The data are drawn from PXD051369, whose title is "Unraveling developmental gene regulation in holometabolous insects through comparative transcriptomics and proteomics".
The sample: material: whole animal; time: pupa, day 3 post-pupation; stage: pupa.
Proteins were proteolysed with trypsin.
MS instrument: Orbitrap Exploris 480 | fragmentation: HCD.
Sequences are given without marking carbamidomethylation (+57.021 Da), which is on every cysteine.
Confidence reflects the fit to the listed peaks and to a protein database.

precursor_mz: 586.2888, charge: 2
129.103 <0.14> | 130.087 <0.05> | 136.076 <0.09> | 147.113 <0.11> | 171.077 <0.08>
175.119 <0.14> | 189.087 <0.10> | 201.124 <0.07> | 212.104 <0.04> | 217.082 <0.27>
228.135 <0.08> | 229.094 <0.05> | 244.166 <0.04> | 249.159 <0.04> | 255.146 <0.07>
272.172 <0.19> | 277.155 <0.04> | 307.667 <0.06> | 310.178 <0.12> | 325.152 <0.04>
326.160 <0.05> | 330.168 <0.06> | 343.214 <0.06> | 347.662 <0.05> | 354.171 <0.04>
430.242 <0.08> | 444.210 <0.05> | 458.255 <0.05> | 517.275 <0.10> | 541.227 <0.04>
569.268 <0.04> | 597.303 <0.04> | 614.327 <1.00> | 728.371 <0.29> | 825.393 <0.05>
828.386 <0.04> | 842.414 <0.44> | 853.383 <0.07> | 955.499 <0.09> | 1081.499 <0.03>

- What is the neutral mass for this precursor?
  Subtract 1.00728 from the m/z and multiply the result by 2: 1170.563 Da.

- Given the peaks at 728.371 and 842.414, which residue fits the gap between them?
  The step is 114.043; asparagine (N) has residue mass 114.043 and matches it.

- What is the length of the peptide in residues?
  11 residues.

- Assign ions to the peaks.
  175.12: y1 +R, 272.17: y2 +P, 343.21: y3 +A, 430.24: y4 +S, 517.28: y5 +S, 614.33: y6 +P, 307.67: y6 2+, 728.37: y7 +N, 842.41: y8 +N, 955.50: y9 +I, 217.08: b2 +TD, 330.17: b3 +I, 444.21: b4 +N, 255.15: y2-NH3, 597.30: y6-NH3, 825.39: y8-NH3, 541.23: b5-NH3, 189.09: a2, 212.10: internal NP, 228.14: internal IN, 229.09: internal NN

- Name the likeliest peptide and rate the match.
  - TDINNPSSAPR - firm, 99%